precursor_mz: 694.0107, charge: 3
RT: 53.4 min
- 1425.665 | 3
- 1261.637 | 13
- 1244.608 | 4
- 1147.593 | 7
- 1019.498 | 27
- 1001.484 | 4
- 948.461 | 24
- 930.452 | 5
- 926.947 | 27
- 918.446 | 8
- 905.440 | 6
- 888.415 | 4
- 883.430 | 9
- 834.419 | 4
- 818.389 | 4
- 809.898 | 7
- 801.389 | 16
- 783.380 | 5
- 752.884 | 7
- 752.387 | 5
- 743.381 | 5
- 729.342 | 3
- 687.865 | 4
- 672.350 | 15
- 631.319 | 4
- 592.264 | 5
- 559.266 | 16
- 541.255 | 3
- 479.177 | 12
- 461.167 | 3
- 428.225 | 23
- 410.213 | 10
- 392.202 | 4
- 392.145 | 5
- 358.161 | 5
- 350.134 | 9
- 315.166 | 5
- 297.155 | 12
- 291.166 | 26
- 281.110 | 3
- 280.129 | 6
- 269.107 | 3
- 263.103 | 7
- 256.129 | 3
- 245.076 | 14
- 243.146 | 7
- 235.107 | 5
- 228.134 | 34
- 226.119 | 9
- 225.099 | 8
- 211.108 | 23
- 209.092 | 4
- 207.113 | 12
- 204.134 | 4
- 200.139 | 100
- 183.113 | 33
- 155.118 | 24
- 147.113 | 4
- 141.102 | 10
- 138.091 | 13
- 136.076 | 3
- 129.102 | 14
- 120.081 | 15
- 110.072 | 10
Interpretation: NLSFDEINKAFELMHSGK [99%]
Modified residues: none | Molecular formula: C92H142N24O29S | Bond coverage: 16 of 17 | Species: Homo sapiens | Order not shown by the fragments: N1-L2
Marked peaks:
m/z 200.139: a2
m/z 228.134: b2
m/z 926.947: y16(2+)
m/z 1019.498: y9
m/z 291.166: y3
m/z 948.461: y8
m/z 211.108: b2-NH3
m/z 428.225: y4
m/z 559.266: y5
m/z 801.389: y7
m/z 672.350: y6
m/z 120.081: immonium F
m/z 245.076: internal-DE
m/z 129.102: y1-H2O
m/z 1261.637: y11
m/z 207.113: internal-SF-CO
m/z 297.155: b3-H2O
m/z 479.177: internal-SFDE
m/z 110.072: immonium H
m/z 410.213: y4-H2O
m/z 350.134: internal-SFD
m/z 883.430: y15(2+)
m/z 225.099: internal-HS
m/z 263.103: internal-FD
m/z 243.146: internal-NK
m/z 752.884: y13(2+) 13C
m/z 809.898: y14(2+)
m/z 1147.593: y10
m/z 783.380: y7-H2O
m/z 392.145: internal-FDE
m/z 235.107: internal-SF
m/z 752.387: y13(2+)
m/z 930.452: y8-H2O
m/z 743.381: y13-H2O(2+)
m/z 358.161: internal-DEI
m/z 315.166: b3
m/z 1001.484: y9-H2O
m/z 687.865: y12(2+)
m/z 631.319: y11(2+)
m/z 204.134: y2
m/z 818.389: b14-NH3(2+)
m/z 147.113: y1
m/z 1244.608: y11-NH3
m/z 269.107: internal-MH
m/z 541.255: y5-H2O

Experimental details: The sample derives from Homo sapiens. Method used for fragmentation: HCD.